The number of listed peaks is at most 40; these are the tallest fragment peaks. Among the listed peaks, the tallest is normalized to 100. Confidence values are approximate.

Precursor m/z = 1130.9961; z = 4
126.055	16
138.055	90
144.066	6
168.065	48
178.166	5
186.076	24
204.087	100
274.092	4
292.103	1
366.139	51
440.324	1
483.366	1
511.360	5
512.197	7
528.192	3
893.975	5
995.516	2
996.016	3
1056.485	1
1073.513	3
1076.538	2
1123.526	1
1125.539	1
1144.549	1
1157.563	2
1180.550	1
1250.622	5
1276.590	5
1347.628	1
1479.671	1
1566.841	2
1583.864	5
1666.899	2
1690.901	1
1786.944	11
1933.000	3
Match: none found
Precursor neutral mass: 4519.955 Da

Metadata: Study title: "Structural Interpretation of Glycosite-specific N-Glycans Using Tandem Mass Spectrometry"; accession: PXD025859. Sample details: organism: Mus musculus; material: brain; treatment: untreated; extract: C18 desalting, MAX then HILIC glycopeptide enrichment. Peptides were generated by digestion with trypsin. Instrument: Orbitrap Fusion Lumos (fragmentation by HCD).